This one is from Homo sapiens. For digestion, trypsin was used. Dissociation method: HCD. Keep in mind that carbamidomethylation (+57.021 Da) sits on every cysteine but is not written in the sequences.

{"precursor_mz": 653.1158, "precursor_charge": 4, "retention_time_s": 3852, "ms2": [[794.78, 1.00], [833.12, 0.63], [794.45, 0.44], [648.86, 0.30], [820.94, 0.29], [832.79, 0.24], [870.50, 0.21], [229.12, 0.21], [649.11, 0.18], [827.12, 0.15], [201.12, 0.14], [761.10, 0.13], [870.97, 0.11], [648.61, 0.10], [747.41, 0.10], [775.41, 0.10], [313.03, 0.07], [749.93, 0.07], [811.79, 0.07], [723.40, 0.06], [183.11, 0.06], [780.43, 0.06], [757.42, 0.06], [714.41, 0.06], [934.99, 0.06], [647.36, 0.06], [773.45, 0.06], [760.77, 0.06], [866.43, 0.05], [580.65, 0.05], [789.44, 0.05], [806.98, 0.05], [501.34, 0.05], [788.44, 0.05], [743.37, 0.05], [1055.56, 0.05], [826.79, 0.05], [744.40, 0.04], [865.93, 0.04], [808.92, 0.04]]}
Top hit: LDTIRTGLVGM[Oxidation]LTHLDDLQLIQK
Chance of being right: 90%
Modified residues: oxidation on M11
Chemical formula: C114H197N31O36S
Precursor mass error: +3.2 ppm
Intensity explained: 69%
Cleavages seen: 7 of 22
Protein match: B box and SPRY domain-containing protein (BSPRY, Q5W0U4)
Location: 157-179
Taxon: Homo sapiens
Precursor neutral mass: 2608.434 Da
Marked peaks: 201.12 -> a2, 229.12 -> b2, 501.34 -> y4, 580.65 -> y15+++, 648.61 -> precursor-H2O++++, 648.86 -> precursor-NH3++++, 649.11 -> precursor-NH3++++ 13C, 757.42 -> b7, 760.77 -> y20+++, 761.10 -> y20+++ 13C, 794.45 -> y21+++, 794.78 -> y21+++ 13C, 820.94 -> y14++, 832.79 -> y22+++, 833.12 -> y22+++ 13C